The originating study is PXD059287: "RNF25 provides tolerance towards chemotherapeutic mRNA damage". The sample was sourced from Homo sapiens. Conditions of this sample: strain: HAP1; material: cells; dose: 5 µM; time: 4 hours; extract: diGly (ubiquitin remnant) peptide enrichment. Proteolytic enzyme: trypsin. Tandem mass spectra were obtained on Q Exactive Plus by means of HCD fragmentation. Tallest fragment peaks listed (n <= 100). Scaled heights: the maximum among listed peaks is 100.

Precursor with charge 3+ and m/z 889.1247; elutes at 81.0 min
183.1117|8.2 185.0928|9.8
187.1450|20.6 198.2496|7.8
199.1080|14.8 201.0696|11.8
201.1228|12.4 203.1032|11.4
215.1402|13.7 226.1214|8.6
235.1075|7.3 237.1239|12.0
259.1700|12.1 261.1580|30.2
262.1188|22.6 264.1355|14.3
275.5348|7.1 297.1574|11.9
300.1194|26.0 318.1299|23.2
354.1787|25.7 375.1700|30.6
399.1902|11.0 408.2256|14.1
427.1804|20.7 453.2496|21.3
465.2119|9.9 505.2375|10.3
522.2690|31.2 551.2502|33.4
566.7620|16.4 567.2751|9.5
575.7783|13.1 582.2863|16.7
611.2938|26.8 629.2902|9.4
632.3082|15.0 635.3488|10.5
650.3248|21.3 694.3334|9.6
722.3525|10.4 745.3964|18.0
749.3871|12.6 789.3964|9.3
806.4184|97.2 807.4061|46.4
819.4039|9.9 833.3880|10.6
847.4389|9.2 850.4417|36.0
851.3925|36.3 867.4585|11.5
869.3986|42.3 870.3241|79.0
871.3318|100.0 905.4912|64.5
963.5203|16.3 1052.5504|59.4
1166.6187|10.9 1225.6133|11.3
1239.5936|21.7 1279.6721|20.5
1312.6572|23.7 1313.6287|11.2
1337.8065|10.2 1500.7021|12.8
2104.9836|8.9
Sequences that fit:
1. [Gln->pyro-Glu]-QK[GG]VEGTEPTTAFNLFVGNLNFNK [90%]
Elemental formula: C120H181N31O38
Precursor mass error: +12.7 ppm
Intensity explained: 52%
Protein match: Nucleolin (NCL, P19338)
Residues: 296-318
Organism: Homo sapiens
Explained peaks: 806.4184 is y7, 905.4912 is y8, 1052.5504 is y9, 807.4061 is b14²⁺, 869.3986 is b7, 851.3925 is b7-H2O, 850.4417 is y15²⁺, 522.2690 is y4, 261.1580 is y2, 611.2938 is b11-H2O²⁺, 354.1787 is b2, 262.1188 is internal FN, 1239.5936 is b11, 453.2496 is b3, 1279.6721 is y11, 582.2863 is b4, 632.3082 is internal PTTAFN, 199.1080 is internal PT, 408.2256 is y3, 575.7783 is b10-H2O²⁺, 1500.7021 is b13, 749.3871 is y6, 203.1032 is internal TT, 635.3488 is y5, 722.3525 is b6-H2O, 505.2375 is y4-NH3, 185.0928 is internal TT-H2O, 789.3964 is y7-NH3